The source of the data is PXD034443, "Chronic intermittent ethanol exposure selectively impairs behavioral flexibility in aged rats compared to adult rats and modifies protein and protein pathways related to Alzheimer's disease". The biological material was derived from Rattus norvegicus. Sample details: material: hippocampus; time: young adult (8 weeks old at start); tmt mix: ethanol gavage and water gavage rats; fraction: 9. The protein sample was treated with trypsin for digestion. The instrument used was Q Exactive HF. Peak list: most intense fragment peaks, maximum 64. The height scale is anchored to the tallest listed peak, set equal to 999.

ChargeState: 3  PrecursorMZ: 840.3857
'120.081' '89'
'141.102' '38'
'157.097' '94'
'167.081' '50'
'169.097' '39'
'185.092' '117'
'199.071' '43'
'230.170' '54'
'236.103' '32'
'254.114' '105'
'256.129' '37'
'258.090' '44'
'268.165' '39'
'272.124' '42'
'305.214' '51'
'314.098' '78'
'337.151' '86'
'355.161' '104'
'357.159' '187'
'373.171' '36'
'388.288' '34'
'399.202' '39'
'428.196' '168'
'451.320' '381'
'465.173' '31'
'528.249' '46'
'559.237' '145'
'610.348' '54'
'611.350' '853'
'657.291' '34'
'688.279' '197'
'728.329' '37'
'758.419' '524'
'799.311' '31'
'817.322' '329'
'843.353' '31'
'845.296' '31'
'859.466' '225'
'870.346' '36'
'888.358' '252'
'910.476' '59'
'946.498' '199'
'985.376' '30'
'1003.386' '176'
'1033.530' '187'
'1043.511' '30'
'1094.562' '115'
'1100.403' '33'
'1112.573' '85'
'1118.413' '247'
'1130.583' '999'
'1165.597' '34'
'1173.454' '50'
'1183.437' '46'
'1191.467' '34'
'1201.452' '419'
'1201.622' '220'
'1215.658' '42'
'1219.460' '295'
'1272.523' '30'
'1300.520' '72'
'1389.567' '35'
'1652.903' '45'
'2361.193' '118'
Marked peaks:
* 120.081 = immonium F
* 141.102 = int. AP-CO
* 157.097 = int. PS-CO
* 167.081 = int. PS-H2O
* 169.097 = int. AP
* 185.092 = int. PS
* 254.114 = int. PSS-H2O
* 256.129 = int. APS
* 258.090 = b2
* 268.165 = int. PVA
* 272.124 = int. PSS
* 305.214 = whole tag
* 357.159 = b3
* 373.171 = int. PSST
* 428.196 = b4
* 451.320 = y1
* 528.249 = int. PVAME
* 559.237 = b5
* 611.350 = y2
* 657.291 = int. PVAMEE
* 688.279 = b6
* 758.419 = y3
* 799.311 = b7-H2O
* 817.322 = b7
* 859.466 = y4
* 870.346 = b8-H2O
* 888.358 = b8
* 946.498 = y5
* 985.376 = b9-H2O
* 1003.386 = b9
* 1033.530 = y6
* 1100.403 = b10-H2O
* 1112.573 = y7-H2O
* 1118.413 = b10
* 1130.583 = y7
* 1191.467 = a11
* 1201.452 = b11-H2O
* 1201.622 = y8
* 1219.460 = b11
* 1300.520 = b12-H2O
* 1389.567 = b13
Suggested sequence: C[Carbamidomethyl]PVAMEEADDTVAPSSTFC[Carbamidomethyl]K[TMTpro] (prob. 98%)
Modified residues: carbamidomethylation on C1, carbamidomethylation on C19 and a TMTpro tag on K20 | Formula: C99[13C]7H168N24[15N]2O38S3 | Share of listed intensity explained: 86% | Bonds covered: 18 of 19 | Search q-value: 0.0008 | From protein: Beta-arrestin-1 (Arrb1, P29066) | Residues: 251-270 | Organism: Rattus norvegicus | Precursor neutral mass: 2518.135 Da